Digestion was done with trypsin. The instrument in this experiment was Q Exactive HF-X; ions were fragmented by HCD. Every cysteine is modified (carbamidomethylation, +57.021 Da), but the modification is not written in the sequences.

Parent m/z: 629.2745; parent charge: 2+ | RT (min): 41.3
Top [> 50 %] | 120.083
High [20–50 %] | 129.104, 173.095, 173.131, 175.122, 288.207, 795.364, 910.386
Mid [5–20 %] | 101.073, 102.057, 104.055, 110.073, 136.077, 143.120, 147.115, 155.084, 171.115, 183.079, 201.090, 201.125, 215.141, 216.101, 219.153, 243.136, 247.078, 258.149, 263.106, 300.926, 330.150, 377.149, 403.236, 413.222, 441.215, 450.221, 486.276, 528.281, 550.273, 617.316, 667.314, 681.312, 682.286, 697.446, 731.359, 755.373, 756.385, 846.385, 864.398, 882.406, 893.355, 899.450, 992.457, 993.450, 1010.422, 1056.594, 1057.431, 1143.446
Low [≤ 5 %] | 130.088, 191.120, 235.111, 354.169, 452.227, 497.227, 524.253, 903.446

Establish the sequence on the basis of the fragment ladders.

Precursor m/z 629.2745, charge 2+, neutral mass 1256.534 Da.

y ladder, starting at 19.018 for water plus a proton, read from the C-terminus:
y1 175.122: +156.104 = R
y2 288.207: +113.085 = L/I
y3 403.236: +115.029 = D
y4 550.273: +147.037 = M(+15.99)
y5 681.312: +131.039 = M
y6 795.364: +114.052 = N
y7 910.386: +115.022 = D
Spacing between the final y ion and MH+: 347.16 = an unread stretch

The steps fix <gap 347.16>DNMM[Oxidation]DLR, where a mass stands for residues that they leave open. Any L could be I.

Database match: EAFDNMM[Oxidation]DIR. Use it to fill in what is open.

347.16 = EAF (calculated 347.148)
Whole peptide: calculated 1256.517 Da, measured 1256.534.

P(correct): 0.95
Peak identities: 102.057 -> a(1), 104.055 -> imm(M), 120.083 -> imm(F), 173.095 -> a(2), 175.122 -> y(1), 183.079 -> b(2)-H2O, 201.090 -> b(2), 235.111 -> internal FD-CO, 263.106 -> internal FD, 288.207 -> y(2), 330.150 -> b(3)-H2O, 377.149 -> internal FDN, 403.236 -> y(3), 486.276 -> y(4)-CH4SO, 550.273 -> y(4), 617.316 -> y(5)-CH4SO, 681.312 -> y(5), 731.359 -> y(6)-CH4SO, 795.364 -> y(6), 846.385 -> y(7)-CH4SO, 893.355 -> y(7)-NH3, 910.386 -> y(7)